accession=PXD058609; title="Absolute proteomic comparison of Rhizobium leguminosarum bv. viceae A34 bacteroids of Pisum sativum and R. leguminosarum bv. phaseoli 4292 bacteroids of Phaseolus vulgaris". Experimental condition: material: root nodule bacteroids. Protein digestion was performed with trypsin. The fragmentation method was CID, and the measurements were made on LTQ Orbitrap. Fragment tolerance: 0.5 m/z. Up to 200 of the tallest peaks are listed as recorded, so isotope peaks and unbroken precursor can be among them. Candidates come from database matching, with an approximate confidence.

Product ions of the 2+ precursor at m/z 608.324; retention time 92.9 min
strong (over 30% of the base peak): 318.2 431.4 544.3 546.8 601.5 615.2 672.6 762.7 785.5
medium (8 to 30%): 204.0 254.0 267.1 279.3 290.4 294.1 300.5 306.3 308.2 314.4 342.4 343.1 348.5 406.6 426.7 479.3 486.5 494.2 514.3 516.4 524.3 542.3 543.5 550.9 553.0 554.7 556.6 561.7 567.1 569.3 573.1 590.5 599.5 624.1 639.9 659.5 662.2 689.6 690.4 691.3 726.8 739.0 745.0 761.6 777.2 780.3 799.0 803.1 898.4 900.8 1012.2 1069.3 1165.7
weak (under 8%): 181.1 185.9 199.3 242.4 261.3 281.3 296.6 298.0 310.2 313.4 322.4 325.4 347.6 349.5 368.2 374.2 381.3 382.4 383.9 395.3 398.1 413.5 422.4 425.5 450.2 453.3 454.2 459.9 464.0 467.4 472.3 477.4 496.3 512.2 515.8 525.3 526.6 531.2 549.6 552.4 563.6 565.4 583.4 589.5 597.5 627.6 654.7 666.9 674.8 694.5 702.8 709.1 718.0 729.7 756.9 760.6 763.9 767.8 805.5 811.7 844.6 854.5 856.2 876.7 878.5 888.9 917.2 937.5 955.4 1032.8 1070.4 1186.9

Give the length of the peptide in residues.
It has 13 residues.

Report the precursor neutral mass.
1214.633 Da, i.e. (m/z − 1.00728) × 2.

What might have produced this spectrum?
[-17.0265]-QGFDLAGLLGGGK
How sure: secure, 99%
Close rivals: none

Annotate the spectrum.
431.4 is y5+, 672.6 is y8+, 544.3 is b5+ or y6+, 785.5 is y9+, 601.5 is y7+, 318.2 is y4+, 615.2 is b6+, 553.0 is y12++, 516.4 is a5+, 898.4 is b9+, 900.8 is y10+, 599.5 is prec-H2O++, 204.0 is y2+, 261.3 is y3+

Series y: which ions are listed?
y2, y3, y4, y5, y7, y8, y9, y10 and y12.

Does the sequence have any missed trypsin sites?
Zero missed sites.

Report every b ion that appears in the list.
b6 and b9.